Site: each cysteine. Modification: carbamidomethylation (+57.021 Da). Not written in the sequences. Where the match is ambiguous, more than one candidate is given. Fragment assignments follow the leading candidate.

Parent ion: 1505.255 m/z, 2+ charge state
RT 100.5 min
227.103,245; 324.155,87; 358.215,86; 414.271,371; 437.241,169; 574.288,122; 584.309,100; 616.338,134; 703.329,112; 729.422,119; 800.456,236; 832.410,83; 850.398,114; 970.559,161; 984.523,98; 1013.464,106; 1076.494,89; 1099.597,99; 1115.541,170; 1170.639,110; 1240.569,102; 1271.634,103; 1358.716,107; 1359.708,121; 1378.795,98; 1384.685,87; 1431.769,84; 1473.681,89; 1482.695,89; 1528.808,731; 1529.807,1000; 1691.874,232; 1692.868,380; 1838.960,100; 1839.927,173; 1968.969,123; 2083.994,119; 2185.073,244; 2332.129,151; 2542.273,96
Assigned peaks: 414.271 = y4, 616.338 = y6, 729.422 = y7, 800.456 = y8, 970.559 = y10, 1099.597 = y11, 1170.639 = y12, 1431.769 = y14, 1528.808 = y15, 1691.874 = y16, 1838.960 = y17, 324.155 = int. PEP, 358.215 = int. PLF, 437.241 = int. LPEP, 574.288 = int. PLFTD, 584.309 = int. PEPLF, 703.329 = int. PLFTDE, 1529.807 = y15 13C, 1692.868 = y16 13C
Proposed sequence: ELPEPLFTDEFYPNFAEGIALSDPVAK 90%
Modified residues: none
Formula: C141H205N29O44
Monoisotopic mass: 3008.4695 Da
Share of listed intensity explained: 63%
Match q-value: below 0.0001
Protein match: Breakpoint cluster region protein (BCR, P11274)
Location: 1134-1160
Residues the ladder does not order: E1-E10, N14-F15, G18-I19, S22-D23, P24-K27

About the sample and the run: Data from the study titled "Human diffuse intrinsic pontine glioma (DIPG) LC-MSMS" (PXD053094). The origin of the sample is Homo sapiens. Recorded for this sample: material: anti-Flag immunoprecipitate from whole-cell lysate; extract: Flag affinity pull-down, SDS-PAGE gel bands. Peptides were produced with trypsin as the protease. Recorded with HCD fragmentation (instrument: Q Exactive HF).